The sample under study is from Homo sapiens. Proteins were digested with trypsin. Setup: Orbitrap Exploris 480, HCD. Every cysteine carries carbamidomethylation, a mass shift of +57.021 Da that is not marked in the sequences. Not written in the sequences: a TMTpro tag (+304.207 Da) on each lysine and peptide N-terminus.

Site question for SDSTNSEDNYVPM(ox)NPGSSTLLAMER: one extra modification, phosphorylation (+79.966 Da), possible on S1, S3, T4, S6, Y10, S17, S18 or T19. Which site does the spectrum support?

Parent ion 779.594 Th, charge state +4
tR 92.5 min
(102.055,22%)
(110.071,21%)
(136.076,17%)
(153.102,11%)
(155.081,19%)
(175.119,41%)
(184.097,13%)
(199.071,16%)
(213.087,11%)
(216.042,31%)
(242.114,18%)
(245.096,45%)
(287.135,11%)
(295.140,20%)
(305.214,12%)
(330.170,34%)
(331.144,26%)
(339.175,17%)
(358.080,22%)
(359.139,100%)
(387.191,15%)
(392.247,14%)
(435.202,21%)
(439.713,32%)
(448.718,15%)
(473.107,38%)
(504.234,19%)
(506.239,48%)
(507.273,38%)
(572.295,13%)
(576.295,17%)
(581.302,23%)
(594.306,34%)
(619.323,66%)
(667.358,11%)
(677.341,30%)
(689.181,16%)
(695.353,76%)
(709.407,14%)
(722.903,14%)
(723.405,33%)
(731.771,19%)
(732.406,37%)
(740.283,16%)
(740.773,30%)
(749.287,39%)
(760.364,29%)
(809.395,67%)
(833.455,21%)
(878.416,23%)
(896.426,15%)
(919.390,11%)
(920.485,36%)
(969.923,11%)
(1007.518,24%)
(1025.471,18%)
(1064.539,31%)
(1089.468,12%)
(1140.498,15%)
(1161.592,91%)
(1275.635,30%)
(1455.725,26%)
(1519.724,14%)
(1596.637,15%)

For b6 at 896.426, b7 at 1025.471 and b8 at 1140.498, Y10 gives a match and placement on S6 gives none. Localization to Y10 is in line with b4 at 695.353, b5 at 809.395 and b7 at 1025.471; localization to T4 is not. For b3 at 594.306, b4 at 695.353 and b5 at 809.395, Y10 gives a match and placement on S3 gives none. The residue carrying it is Y10: SDSTNSEDNY(ph)VPM(ox)NPGSSTLLAMER.

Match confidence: secure, 99%
Peaks accounted for: 175.12 -> y1, 435.20 -> y3, 506.24 -> y4, 619.32 -> y5, 732.41 -> y6, 833.46 -> y7, 920.49 -> y8, 1007.52 -> y9, 1064.54 -> y10, 1161.59 -> y11, 581.30 -> y11^2, 1275.64 -> y12, 1519.72 -> y14, 760.36 -> y14^2, 392.25 -> b1, 507.27 -> b2, 594.31 -> b3, 695.35 -> b4, 809.40 -> b5, 896.43 -> b6, 1025.47 -> b7, 1140.50 -> b8, 1596.64 -> b11, 287.14 -> y2-NH3, 572.30 -> y11-H2O^2, 1455.73 -> y14-CH4SO, 576.30 -> b3-H2O, 677.34 -> b4-H2O, 878.42 -> b6-H2O, 667.36 -> a4, 155.08 -> PG internal, 242.11 -> PGS internal, 245.10 -> PM(ox) internal, 358.08 -> NY(ph) internal, 359.14 -> PM(ox)N internal, 473.11 -> DNY(ph) internal, 102.06 -> immonium E, 136.08 -> immonium Y, 216.04 -> immonium Y(ph), 305.21 -> intact tag